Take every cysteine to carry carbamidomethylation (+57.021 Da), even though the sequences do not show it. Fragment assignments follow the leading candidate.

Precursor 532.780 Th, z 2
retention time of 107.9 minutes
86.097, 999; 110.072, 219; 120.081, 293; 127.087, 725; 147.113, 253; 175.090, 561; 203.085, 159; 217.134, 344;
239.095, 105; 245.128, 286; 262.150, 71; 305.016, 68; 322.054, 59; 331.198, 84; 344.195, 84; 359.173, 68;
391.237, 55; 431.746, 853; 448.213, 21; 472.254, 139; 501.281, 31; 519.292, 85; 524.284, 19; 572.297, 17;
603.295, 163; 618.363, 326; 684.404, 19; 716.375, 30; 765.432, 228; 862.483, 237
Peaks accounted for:
- 147.113: y1
- 391.237: y3
- 519.292: y4
- 618.363: y5
- 765.432: y6
- 862.483: y7
- 431.746: y7++
- 203.085: b2
- 501.281: y4-H2O
- 175.090: a2
- 217.134: int PF-CO
- 245.128: int PF
- 344.195: int PFV
- 359.173: int VQM
- 472.254: int PFVQ
- 603.295: int PFVQM
- 716.375: int PFVQMI
- 86.097: immonium L/I
- 120.081: immonium F
Peptide: AMPFVQMIK - 0.90
Elemental formula: C49H81N11O11S2; Intensity explained: 79%; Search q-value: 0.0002; Protein match: Leucine--tRNA ligase (lars-1, Q09996); Location: 993-1001; Organism: Caenorhabditis elegans; Order not shown by the fragments: A1-M2, M7-I8

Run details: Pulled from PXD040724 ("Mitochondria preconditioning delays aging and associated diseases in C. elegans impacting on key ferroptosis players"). Derived from Caenorhabditis elegans. Experimental condition: material: whole worms; extract: tryptic digest of worm lysate. Protease for the digest: trypsin. Instrument used: Q Exactive.